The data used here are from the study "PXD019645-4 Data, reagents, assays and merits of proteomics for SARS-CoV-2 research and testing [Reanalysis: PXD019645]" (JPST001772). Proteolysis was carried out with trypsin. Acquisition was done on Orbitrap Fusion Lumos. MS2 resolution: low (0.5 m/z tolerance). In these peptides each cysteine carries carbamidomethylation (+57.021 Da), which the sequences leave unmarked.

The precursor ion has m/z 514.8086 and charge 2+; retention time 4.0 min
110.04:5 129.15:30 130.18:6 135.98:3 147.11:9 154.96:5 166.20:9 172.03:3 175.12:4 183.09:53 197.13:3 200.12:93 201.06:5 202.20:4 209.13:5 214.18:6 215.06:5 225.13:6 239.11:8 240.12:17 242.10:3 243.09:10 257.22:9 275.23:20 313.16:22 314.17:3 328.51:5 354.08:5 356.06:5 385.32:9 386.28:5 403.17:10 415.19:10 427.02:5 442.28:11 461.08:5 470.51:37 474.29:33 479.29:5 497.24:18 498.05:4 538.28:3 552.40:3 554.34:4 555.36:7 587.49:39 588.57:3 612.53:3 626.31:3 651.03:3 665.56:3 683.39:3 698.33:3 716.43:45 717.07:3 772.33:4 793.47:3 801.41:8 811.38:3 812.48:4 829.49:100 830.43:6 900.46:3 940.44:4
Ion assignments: 147.11 -> y1 +K, 275.23 -> y2 +K, 403.17 -> y3 +Q, 474.29 -> y4 +A, 587.49 -> y5 +L, 716.43 -> y6 +E, 829.49 -> y7 +L, 415.19 -> y7^2, 479.29 -> y8^2 +Q, 200.12 -> b2 +AQ, 313.16 -> b3 +L, 442.28 -> b4 +E, 555.36 -> b5 +L, 626.31 -> b6 +A, 129.15 -> y1-18, 257.22 -> y2-18, 385.32 -> y3-18, 698.33 -> y6-18, 812.48 -> y7-17, 470.51 -> y8-18^2, 183.09 -> b2-17, 538.28 -> b5-17, 172.03 -> a2, 588.57 -> y5 iso1, 830.43 -> y7 iso1
Possible identities:
* AQLELAQKK (confidence 0.99)
Calculated monoisotopic mass: 1027.6026 Da; Error: +0.1 ppm; Share of listed intensity explained: 73%; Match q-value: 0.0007; Precursor neutral mass: 1027.603 Da; Residues the ladder does not order: none